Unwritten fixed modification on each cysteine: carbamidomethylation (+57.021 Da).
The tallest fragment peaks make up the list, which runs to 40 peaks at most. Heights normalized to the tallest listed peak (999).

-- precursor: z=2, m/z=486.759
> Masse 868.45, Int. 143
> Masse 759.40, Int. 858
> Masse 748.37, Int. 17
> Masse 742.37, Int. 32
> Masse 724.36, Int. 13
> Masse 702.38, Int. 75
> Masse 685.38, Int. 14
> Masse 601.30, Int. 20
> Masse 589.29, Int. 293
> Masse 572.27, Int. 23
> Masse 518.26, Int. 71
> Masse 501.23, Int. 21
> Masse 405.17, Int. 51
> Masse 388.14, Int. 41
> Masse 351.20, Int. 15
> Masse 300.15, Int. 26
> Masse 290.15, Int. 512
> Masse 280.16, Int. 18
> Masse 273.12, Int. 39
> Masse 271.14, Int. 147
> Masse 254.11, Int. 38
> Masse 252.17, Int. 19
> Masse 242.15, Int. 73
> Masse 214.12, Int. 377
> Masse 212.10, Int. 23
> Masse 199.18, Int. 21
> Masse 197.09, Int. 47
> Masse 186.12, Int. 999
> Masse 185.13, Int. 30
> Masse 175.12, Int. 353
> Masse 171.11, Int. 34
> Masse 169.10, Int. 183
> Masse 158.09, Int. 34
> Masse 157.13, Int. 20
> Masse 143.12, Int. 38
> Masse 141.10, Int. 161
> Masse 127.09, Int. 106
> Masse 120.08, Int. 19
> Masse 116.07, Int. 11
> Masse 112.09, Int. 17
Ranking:
1. NVGIALDDR | confident, 99%
Molecular formula: C40H69N13O15 | Intensity explained: 84% | Backbone bonds with an ion: 7 of 8 | Stretches of unproven order: N1-V2
Peak annotations: 186.12 (a2+) | 759.40 (y7+) | 290.15 (y2+) | 214.12 (b2+) | 175.12 (y1+) | 589.29 (y5+) | 271.14 (b3+) | 702.38 (y6+) | 242.15 (internal GIA) | 518.26 (y4+) | 405.17 (y3+) | 197.09 (b2-NH3+) | 388.14 (y3-NH3+) | 273.12 (y2-NH3+) | 143.12 (internal GI-CO) | 254.11 (b3-NH3+) | 171.11 (internal GI) | 158.09 (y1-NH3+) | 742.37 (y7-NH3+) | 185.13 (internal IA) | 300.15 (internal ALD) | 572.27 (y5-NH3+) | 501.23 (y4-NH3+) | 157.13 (internal IA-CO) | 112.09 (immonium R-NH3)

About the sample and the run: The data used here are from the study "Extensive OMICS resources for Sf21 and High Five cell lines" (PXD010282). Species in the dataset: Spodoptera frugiperda and Trichoplusia ni. The sample: strain: Sf21; material: cells; extract: tryptic peptides, high pH reversed-phase prefractionated; method: MaxQuant Andromeda peak list, HCD FTMS. Digestion was done with trypsin. These are deconvoluted peaks, so an ion of higher charge, the precursor included, can appear at its 1+ m/z.